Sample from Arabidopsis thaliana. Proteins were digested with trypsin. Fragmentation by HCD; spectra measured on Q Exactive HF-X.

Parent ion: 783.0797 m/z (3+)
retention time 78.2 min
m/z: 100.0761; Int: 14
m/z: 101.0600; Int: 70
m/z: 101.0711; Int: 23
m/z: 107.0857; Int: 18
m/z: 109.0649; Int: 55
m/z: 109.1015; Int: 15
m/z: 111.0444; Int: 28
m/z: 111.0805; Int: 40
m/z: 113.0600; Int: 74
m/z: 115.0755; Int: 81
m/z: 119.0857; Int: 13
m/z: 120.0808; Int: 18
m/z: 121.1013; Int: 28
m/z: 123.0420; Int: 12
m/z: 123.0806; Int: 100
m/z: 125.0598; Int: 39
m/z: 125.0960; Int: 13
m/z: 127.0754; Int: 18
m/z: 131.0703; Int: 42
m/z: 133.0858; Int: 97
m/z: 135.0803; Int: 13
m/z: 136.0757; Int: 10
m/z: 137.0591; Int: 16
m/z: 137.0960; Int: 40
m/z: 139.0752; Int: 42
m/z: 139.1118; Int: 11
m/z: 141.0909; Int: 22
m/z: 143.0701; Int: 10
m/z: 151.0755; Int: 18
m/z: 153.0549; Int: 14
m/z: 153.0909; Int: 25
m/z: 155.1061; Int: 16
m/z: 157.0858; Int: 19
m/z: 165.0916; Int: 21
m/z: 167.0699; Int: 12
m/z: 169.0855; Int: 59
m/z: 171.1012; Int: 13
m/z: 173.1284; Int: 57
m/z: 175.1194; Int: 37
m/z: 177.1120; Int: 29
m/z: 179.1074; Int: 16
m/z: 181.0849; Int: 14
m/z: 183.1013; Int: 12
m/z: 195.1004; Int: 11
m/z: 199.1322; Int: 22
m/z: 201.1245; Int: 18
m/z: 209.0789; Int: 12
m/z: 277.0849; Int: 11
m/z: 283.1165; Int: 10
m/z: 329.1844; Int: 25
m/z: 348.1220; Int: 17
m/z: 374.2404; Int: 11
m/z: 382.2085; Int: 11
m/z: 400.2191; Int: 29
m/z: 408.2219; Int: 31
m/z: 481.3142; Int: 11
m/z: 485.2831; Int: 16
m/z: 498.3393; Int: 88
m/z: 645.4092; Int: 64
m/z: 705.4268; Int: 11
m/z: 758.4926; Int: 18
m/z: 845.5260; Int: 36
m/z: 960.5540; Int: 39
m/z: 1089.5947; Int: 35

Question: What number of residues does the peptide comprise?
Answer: Its length is 21 residues.

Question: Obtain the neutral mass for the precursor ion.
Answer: The neutral mass is 2346.217 Da, from (m/z − 1.00728) × 3.

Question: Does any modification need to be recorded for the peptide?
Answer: Yep: oxidation on M10.

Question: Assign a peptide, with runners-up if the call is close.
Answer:
#1 SIQALEGVAM[+15.9949]ELEDSLFPLLR, very high, 99%

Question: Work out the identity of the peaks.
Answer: 175.1194 = y1; 498.3393 = y4; 645.4092 = y5; 758.4926 = y6; 845.5260 = y7; 960.5540 = y8; 1089.5947 = y9; 201.1245 = b2; 329.1844 = b3; 400.2191 = b4; 481.3142 = y4-NH3; 382.2085 = b4-H2O; 173.1284 = a2; 348.1220 = internal AM[+15.9949]E; 101.0711 = imm(Q); 120.0808 = imm(F)

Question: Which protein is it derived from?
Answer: Malate dehydrogenase [NADP], chloroplastic (At5g58330, Q8H1E2), residues 141 to 161; number of other genes with the same peptide: 2.

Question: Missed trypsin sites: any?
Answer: None.

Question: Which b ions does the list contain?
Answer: b2, b3 and b4.